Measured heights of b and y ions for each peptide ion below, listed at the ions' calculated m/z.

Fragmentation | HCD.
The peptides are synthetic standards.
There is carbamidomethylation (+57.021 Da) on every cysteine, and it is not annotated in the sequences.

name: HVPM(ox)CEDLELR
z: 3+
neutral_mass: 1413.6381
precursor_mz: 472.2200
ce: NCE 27
MZ: [175.1190, 237.1346, 241.1150, 265.6685, 288.2030, 321.1303, 334.1874, 385.6516, 417.2456, 443.1651, 481.2228, 530.3297, 641.2534, 645.3566, 774.3992, 885.3229, 934.4299]
intensity: [0.17, 0.17, 0.27, 0.02, 0.22, 0.03, 0.06, 0.02, 0.35, 0.02, 0.50, 0.37, 0.22, 1.00, 0.23, 0.13, 0.10]
ion: ["y1", "b2", "b4 2+", "y4 2+", "y2", "b5 2+", "b3", "b6 2+", "y3", "b7 2+", "b4", "y4", "b5", "y5", "y6", "b7", "y7"]